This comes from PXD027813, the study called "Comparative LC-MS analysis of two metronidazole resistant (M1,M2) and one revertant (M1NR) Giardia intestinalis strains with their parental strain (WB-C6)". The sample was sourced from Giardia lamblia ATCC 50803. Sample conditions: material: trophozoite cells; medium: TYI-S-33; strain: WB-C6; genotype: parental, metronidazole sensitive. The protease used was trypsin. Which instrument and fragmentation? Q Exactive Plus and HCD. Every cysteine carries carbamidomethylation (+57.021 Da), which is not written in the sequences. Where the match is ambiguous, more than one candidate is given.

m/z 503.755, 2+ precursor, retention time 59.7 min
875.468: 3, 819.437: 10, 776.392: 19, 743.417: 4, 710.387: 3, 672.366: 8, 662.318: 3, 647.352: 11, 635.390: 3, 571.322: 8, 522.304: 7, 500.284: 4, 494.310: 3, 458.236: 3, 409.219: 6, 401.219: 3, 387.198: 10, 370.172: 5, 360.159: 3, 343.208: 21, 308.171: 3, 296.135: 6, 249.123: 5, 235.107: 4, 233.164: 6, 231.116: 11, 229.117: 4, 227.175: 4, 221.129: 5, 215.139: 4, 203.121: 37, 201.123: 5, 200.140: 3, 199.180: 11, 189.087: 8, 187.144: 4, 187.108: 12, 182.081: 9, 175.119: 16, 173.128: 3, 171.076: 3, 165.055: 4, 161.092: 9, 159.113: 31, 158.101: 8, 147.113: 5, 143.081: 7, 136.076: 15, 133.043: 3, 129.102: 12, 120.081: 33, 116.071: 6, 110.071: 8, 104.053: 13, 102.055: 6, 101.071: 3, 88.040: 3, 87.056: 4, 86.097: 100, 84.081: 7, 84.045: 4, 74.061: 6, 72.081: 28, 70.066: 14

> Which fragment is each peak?
y1 +R: 175.119
y3 +PD: 387.198
y4 +I: 500.284
y5 +F: 647.352
y6 +E: 776.392
y7 +V: 875.468
b2 +MV: 231.116
b3 +E: 360.159
y3-NH3: 370.172
a2: 203.121
internal VE-CO: 201.123
internal VE: 229.117
imm(P): 70.066
imm(V): 72.081
imm(E-H2O): 84.045
imm(L/I): 86.097
imm(D): 88.040
imm(E): 102.055
imm(M): 104.053
imm(F): 120.081

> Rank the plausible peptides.
MVEFIPDR
Chance of being right: 99%